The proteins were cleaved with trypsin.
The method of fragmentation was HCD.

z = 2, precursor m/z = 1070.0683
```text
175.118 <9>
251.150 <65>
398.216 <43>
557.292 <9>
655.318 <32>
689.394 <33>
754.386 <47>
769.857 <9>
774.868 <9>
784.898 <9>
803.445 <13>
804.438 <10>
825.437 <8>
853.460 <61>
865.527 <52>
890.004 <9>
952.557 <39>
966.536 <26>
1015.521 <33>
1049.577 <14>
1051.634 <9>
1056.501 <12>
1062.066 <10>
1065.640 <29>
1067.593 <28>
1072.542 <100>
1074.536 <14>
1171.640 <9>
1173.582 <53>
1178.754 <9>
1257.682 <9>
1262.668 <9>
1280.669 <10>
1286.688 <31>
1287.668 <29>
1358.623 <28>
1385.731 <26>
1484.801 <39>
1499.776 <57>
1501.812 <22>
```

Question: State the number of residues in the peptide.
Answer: Peptide length = 19 residues.

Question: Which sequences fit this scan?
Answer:
  LHFQEVVLTPGDNPQFLGK [99%]

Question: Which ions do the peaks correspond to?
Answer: y10 at 1072.542; b2 at 251.150; b7 at 853.460; y11 at 1173.582; b6 at 754.386; b3 at 398.216; y14 at 1484.801; y6 at 689.394; b5 at 655.318; y12 at 1286.688; b9 at 1067.593; y13 at 1385.731; b8 at 966.536; b9-18 at 1049.577; y7 at 803.445

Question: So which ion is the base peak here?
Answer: At m/z 1072.542 the ion is y10, which denotes the last 10 residues (PGDNPQFLGK), charge 1+.

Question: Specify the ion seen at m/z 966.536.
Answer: The ion b8 gives the peak at m/z 966.536; it corresponds to the first 8 residues (LHFQEVVL), charge 1+.

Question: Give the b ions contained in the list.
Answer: b2, b3, b5, b6, b7, b8 and b9.

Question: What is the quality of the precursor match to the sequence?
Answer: The computed m/z is 1070.0653; the error is therefore +2.8 ppm.